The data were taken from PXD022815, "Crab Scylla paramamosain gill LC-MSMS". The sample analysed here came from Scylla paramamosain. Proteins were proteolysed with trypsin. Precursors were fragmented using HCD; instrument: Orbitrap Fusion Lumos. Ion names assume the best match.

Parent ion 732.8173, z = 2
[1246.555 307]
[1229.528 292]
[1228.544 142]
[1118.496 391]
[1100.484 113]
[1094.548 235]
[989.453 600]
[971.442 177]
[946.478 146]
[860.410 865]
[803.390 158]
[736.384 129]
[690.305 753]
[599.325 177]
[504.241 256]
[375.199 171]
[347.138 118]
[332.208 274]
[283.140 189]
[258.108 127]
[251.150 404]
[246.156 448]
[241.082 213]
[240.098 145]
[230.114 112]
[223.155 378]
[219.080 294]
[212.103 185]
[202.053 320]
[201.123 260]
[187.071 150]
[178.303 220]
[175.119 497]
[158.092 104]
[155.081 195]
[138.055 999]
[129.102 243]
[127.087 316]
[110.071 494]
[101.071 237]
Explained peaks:
101.071	imm Q
155.081	b2-CH4SO
158.092	y1-NH3
175.119	y1
187.071	int(EG)
219.080	b2
230.114	int(QE-CO)
240.098	int(QE-H2O)
246.156	y2
258.108	int(QE)
283.140	b3-CH4SO
347.138	b3
375.199	y3
504.241	y4
690.305	y6
803.390	y7
860.410	y8
971.442	y9-H2O
989.453	y9
1100.484	y10-H2O
1118.496	y10
1228.544	y11-H2O
1229.528	y11-NH3
1246.555	y11
Peptide matches:
1. AM[Oxidation]QEEGLGEEEAR (prob. 0.99)
Modified residues: oxidation on M2
Formula: C57H93N17O26S
Monoisotopic mass: 1463.6198 Da
Precursor error: +0.1 ppm
Share of listed intensity explained: 58%
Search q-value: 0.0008
Organism: Scylla paramamosain
Observed mass: 1463.620 Da
Order not fixed by the main ion series: A1-M2, G8-E9